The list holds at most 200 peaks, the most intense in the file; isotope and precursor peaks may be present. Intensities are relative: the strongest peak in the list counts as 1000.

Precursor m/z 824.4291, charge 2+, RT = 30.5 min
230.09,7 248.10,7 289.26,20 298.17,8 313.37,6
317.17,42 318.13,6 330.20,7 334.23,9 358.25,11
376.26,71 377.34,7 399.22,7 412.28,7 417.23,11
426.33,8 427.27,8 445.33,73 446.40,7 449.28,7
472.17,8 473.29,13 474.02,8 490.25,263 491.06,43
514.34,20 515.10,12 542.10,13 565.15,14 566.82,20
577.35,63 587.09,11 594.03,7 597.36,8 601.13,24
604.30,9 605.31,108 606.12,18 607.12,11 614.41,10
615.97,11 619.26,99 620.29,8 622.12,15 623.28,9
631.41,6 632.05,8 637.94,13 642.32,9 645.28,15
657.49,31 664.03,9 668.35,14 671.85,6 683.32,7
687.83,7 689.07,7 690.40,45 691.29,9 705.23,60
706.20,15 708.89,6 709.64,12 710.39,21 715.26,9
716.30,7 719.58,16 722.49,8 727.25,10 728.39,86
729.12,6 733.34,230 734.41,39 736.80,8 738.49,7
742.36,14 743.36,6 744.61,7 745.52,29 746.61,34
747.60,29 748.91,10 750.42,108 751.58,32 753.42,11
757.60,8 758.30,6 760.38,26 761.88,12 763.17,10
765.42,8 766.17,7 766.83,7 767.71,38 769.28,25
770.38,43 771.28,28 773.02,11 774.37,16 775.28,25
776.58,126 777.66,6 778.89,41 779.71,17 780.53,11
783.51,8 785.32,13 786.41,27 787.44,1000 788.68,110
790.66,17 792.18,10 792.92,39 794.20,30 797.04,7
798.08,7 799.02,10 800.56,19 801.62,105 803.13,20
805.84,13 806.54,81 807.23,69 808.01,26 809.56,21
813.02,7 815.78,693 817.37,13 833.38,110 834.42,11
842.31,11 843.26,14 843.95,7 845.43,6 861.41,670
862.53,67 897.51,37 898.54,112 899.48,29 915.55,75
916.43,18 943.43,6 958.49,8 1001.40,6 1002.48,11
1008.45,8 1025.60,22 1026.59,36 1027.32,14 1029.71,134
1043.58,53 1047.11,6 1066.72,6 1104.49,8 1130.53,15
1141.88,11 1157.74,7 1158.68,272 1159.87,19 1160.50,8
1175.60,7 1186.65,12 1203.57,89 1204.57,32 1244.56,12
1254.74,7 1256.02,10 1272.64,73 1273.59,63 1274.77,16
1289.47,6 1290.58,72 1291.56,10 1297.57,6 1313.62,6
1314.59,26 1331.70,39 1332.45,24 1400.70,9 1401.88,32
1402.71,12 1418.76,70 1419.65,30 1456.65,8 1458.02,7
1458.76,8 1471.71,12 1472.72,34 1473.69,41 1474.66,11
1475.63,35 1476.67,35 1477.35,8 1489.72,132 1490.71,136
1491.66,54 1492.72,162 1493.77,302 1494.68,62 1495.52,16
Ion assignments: 289.26 -> a1; 317.17 -> b1; 376.26 -> y1; 377.34 -> y1 13C; 445.33 -> b2; 446.40 -> b2 13C; 490.25 -> y2; 491.06 -> y2 13C; 577.35 -> a3; 605.31 -> b3; 606.12 -> b3 13C; 619.26 -> y3; 620.29 -> y3 13C; 690.40 -> y4; 691.29 -> y4 13C; 733.34 -> b4; 734.41 -> b4 13C; 770.38 -> y5-NH3; 771.28 -> y5-NH3 13C; 787.44 -> y5; 815.78 -> parent-H2O^2; 833.38 -> a5; 861.41 -> b5; 862.53 -> b5 13C; 897.51 -> y6-H2O; 898.54 -> y6-NH3; 899.48 -> y6-NH3 13C; 915.55 -> y6; 916.43 -> y6 13C; 1025.60 -> y7-H2O; 1026.59 -> y7-NH3; 1043.58 -> y7; 1158.68 -> b8; 1159.87 -> b8 13C; 1203.57 -> y8; 1204.57 -> y8 13C; 1272.64 -> b9; 1273.59 -> b9 13C; 1314.59 -> y9-NH3; 1331.70 -> y9
Proposed sequence: [+229.1629]-SQC[+57.0215]QQPAENK[+229.1629]
ID confidence: 99%
Modified residues: a TMT 6/10/11-plex tag on the N-terminus, carbamidomethylation on C3 and a TMT 6/10/11-plex tag on K10
Elemental formula: C62[13C]8H116N18[15N]2O23S
Explained intensity: 56%
Bonds covered: 9 of 9
Species: Homo sapiens
Neutral mass: 1646.844 Da
Termini: one end was not made by the enzyme
Order not fixed by the main ion series: none

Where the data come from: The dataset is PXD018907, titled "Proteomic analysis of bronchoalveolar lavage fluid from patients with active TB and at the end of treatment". Sample species: Homo sapiens. Proteins were proteolysed with trypsin. Precursors were fragmented using CID; instrument: Orbitrap Fusion Lumos. Fragment m/z values are accurate only to about 0.5.